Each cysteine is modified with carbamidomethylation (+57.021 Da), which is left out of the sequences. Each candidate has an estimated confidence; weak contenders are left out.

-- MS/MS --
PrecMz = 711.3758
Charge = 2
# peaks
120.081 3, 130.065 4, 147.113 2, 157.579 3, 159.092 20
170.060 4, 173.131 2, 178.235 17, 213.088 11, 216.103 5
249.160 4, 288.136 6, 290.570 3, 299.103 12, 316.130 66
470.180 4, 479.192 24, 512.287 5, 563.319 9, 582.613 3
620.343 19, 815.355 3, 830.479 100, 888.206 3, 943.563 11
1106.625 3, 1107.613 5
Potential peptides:
* WEYIPLGPFTAK (99%)
Formula: C71H100N14O17
Theoretical neutral mass: 1420.7391 Da
Mass error: -1.4 ppm
Cleavages seen: 6 of 11
Observed mass: 1420.737 Da
Residues whose order the peaks leave open: W1-E2, P5-L6, P8-A11
Fragment annotation: 120.081 -> immonium F, 147.113 -> y1, 159.092 -> immonium W, 288.136 -> a2, 316.130 -> b2, 479.192 -> b3, 512.287 -> int(PLGPF), 563.319 -> y5, 620.343 -> y6, 830.479 -> y8, 943.563 -> y9, 1106.625 -> y10

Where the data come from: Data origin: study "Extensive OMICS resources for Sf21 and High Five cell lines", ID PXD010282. The study covers Spodoptera frugiperda and Trichoplusia ni. The sample: strain: High Five; material: cells; extract: tryptic peptides, high pH reversed-phase prefractionated; method: MaxQuant Andromeda peak list, HCD FTMS. Proteins were subjected to digestion with trypsin. Fragment m/z values are singly charged equivalents where a charge could be assigned, and as recorded otherwise.